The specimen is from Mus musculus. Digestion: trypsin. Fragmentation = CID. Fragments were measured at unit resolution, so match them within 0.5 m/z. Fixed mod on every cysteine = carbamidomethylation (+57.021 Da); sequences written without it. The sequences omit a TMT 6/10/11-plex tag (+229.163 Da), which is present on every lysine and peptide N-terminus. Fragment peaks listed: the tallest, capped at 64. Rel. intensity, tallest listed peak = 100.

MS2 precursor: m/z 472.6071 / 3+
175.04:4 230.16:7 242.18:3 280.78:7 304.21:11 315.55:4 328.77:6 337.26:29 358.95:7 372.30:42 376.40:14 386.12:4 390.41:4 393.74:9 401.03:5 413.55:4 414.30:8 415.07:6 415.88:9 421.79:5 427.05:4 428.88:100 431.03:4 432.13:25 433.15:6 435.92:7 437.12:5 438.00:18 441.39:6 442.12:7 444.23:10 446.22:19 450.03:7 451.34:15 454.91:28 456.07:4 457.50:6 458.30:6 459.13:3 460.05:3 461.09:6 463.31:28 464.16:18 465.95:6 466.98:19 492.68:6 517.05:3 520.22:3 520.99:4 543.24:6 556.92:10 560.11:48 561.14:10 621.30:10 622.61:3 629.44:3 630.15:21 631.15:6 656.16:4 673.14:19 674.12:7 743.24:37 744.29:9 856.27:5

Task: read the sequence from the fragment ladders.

The precursor ion at m/z 472.6071 carries charge 3+, so its neutral mass is 1414.799 Da.

In the y series, reading runs from the C-terminus and begins at water plus a proton (19.018):
y1 175.04: +156.02 = R
y2 304.21: +129.17 = E
y3 432.13: +127.92 = Q
y4 560.11: +127.98 = Q
y5 673.14: +113.03 = L/I
Step from the final y ion to the whole peptide (MH+): 742.67 = perhaps K(+229.16) + R, after taking off the terminal +229.16 (order unknown)

b ladder, starting at 1.007 for a proton, read from the N-terminus:
b ion 517.05: +516.04 = perhaps M + R, or T + W, after taking off the terminal +229.16 (order unknown)
b ion 630.15: +113.10 = L/I
b ion 743.24: +113.09 = L/I
b ion 856.27: +113.03 = L/I

Reading, N- to C-terminus: (516.04 Da)LLLQQER (unresolved stretches are given as masses). Any L could be I.

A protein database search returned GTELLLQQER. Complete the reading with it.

- [+229.1629]-GTE: calculated 516.275, observed 516.04
Total: 1414.798 Da calculated, 1414.799 Da from the precursor.

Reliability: 0.99
Fragment ions: 175.04 [y1], 304.21 [y2], 337.26 [y5++], 372.30 [b5++], 393.74 [y6++], 428.88 [b6++], 432.13 [y3], 433.15 [y3 iso1], 517.05 [b3], 556.92 [b8++], 560.11 [y4], 561.14 [y4 iso1], 621.30 [b9++], 630.15 [b4], 631.15 [b4 iso1], 673.14 [y5], 674.12 [y5 iso1], 743.24 [b5], 744.29 [b5 iso1], 856.27 [b6]